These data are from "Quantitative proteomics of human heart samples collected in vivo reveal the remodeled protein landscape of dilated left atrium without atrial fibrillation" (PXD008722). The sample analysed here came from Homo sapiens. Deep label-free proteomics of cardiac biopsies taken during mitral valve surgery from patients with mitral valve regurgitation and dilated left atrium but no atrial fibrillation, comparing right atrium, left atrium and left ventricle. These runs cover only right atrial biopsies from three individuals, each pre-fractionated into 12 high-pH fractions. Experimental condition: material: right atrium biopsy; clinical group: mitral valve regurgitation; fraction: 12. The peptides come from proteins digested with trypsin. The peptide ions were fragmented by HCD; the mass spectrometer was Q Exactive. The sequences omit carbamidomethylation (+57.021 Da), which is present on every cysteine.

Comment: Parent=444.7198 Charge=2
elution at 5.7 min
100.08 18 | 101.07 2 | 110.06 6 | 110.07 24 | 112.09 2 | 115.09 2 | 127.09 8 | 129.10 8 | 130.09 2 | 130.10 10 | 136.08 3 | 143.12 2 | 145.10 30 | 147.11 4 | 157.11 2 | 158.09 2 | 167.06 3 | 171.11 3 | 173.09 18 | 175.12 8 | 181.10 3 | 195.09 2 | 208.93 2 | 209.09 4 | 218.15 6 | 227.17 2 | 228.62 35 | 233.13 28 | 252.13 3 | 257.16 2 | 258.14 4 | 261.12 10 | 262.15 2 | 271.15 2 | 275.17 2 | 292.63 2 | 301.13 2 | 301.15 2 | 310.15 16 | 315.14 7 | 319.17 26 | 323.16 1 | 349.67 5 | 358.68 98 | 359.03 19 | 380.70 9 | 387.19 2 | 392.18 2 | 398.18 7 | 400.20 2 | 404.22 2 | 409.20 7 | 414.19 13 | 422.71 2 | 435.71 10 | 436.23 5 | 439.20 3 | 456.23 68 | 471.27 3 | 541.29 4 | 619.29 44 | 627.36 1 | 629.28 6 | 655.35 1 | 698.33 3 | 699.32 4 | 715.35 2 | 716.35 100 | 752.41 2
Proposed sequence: ATPYHGSR [confident]
Mods: none | Formula: C38H57N13O12 | Monoisotopic mass: 887.4250 Da | Precursor error: +0.1 ppm | Intensity explained: 76% | Cleavages seen: 7 of 7 | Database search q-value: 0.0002 | Observed mass: 887.425 Da | Order not fixed by the main ion series: none
What each peak is: 716.35 = y6+, 358.68 = y6++, 456.23 = y4+, 619.29 = y5+, 228.62 = y4++, 145.10 = a2+, 233.13 = internal PY-CO, 319.17 = y3+, 110.07 = Imm-H, 173.09 = b2+, 310.15 = y5++, 435.71 = precursor-H2O++, 261.12 = internal PY, 175.12 = y1+, 409.20 = y7++, 398.18 = internal PYH, 349.67 = y6-H2O++, 699.32 = y6-NH3+, 698.33 = y6-H2O+, 136.08 = Imm-Y, 439.20 = y4-NH3+, 252.13 = b3-H2O+, 301.15 = y5-H2O++, 112.09 = Imm-R-NH3, 158.09 = y1-NH3+, 301.13 = internal YH, 262.15 = y2+, 157.11 = y1-H2O+, 400.20 = y7-H2O++, 195.09 = internal HG
Another precursor seems to contribute: RGGSLPSHHQTR (3+), giving 404.22 = y3+, 471.27 = b5+, 541.29 = y4+, 655.35 = b7+